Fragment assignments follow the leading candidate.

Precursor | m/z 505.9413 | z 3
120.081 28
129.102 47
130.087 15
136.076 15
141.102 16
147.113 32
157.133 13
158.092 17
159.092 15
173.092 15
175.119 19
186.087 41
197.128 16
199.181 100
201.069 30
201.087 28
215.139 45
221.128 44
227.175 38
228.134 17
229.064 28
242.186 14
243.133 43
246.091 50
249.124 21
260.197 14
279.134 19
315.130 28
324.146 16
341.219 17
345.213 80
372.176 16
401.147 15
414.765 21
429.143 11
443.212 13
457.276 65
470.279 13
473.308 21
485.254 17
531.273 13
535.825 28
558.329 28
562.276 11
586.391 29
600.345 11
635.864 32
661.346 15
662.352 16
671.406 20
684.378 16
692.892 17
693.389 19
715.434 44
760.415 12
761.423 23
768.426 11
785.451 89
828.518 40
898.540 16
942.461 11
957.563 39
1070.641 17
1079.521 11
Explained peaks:
ion	m/z
y1 +K	147.11
y3 +PT	345.21
y4 +K	473.31
y5 +L	586.39
y6 +E	715.43
y7 +I	828.52
y7 2+	414.77
y8 +E	957.56
y9 +I	1070.64
y9 2+	535.83
y10 2+ +E	600.35
y11 2+ +A	635.86
y12 2+ +N	692.89
b2 +MN	246.09
y1-H2O	129.10
y1-NH3	130.09
y8-H2O 2+	470.28
y12-NH3 2+	684.38
b2-NH3	229.06
b4-NH3	429.14
NAE internal	315.13
EIE internal	372.18
AEIE internal	443.21
y12 2+ 13C	693.39
Best candidate: MNAEIEIELKPTK - secure, 99%
Theoretical neutral mass: 1514.8014 Da; Precursor error: +0.4 ppm; Intensity explained: 40%; Backbone bonds with an ion: 11 of 12; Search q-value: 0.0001; Observed mass: 1514.802 Da

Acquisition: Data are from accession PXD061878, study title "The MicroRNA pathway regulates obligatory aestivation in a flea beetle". This sample is of Psylliodes chrysocephalus origin. Sample conditions: material: whole body, adult females (pool of 4). Digestion enzyme: trypsin. Fragmentation was carried out by HCD, with Q Exactive as the instrument.